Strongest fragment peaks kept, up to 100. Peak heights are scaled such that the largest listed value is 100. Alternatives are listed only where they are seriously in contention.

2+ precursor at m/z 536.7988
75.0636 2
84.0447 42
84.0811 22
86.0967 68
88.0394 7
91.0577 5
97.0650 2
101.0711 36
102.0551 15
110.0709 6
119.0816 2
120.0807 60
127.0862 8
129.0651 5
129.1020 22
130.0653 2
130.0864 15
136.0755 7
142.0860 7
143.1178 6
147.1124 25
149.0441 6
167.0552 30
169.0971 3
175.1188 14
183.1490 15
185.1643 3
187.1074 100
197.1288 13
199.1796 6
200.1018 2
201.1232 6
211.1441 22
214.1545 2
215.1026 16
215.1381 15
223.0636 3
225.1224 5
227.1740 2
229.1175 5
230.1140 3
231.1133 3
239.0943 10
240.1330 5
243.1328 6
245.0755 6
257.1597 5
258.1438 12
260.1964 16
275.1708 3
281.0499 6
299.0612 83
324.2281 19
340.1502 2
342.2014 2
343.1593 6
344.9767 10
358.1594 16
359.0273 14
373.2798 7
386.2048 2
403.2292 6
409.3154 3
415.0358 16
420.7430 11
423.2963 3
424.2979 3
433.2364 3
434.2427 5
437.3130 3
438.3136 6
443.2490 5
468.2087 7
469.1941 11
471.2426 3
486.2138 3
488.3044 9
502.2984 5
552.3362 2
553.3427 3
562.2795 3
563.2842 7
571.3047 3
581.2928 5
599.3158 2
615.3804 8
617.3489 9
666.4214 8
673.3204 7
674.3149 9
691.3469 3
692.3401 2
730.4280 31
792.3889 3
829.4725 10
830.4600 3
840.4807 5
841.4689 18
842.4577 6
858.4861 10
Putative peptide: DVQLEDILK (99%)
Modifications: none; Mass error: +1.7 ppm; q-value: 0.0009; Species: Mytilus edulis; Neutral mass: 1071.583 Da; Residues whose order the peaks leave open: D1-V2
Fragment ions: a2 187.1074, imm(L/I) 86.0967, imm(E-H2O) 84.0447, imm(Q) 101.0711, y6 730.4280, y1 147.1124, y1-H2O 129.1020, imm(K-NH3) 84.0811, y7-NH3 841.4689, internal LED 358.1594, y2 260.1964, b2 215.1026, imm(E) 102.0551, y1-NH3 130.0864, y7-H2O++ 420.7430, y7 858.4861, y4 488.3044, y5 617.3489, y3 373.2798, a1 88.0394, b3 343.1593, y7-H2O 840.4807, internal LEDI 471.2426, internal LED-H2O 340.1502, internal DIL 342.2014

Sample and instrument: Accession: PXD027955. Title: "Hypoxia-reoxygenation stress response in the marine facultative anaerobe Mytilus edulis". The sample was obtained from Mytilus edulis. Experimental condition: material: digestive gland mitochondria; extract: phosphoprotein enrichment; treatment: hypoxia-reoxygenation (10 min anoxia, 15 min reoxygenation). Protease used: trypsin. Which instrument? Q Exactive.